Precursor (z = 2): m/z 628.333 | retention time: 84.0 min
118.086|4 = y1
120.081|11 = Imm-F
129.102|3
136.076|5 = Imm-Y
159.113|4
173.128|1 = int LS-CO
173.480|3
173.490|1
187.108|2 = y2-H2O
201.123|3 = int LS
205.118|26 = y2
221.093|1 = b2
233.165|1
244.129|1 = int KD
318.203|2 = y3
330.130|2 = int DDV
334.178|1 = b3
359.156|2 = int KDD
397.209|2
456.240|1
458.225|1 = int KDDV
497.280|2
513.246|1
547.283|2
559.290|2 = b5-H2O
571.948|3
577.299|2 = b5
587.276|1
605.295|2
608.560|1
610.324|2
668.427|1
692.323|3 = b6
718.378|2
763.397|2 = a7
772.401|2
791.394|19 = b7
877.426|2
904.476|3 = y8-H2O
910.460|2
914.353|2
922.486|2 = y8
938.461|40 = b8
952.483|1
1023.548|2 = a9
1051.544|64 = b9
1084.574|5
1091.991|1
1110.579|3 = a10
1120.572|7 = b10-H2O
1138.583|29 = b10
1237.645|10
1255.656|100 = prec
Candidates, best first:
- YGIKDDVFLSV, 0.99
Elemental formula: C59H90N12O18 | Explained intensity: 85% | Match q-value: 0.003 | Protein match: L-lactate dehydrogenase A chain (LDHA, P00338) | Location: 281-291 | Neutral mass: 1254.651 Da

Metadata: Sample species: Homo sapiens. Sample details: run type: fraction series; strain: SK-N-MC expressing HLA-A*02:01; material: cells; health: Ewing sarcoma; treatment: untreated; extract: HLA class I peptides (bb7.2 immunoprecipitation); fraction: 2. Undigested sample; no protease applied. The spectra were recorded on Orbitrap Fusion.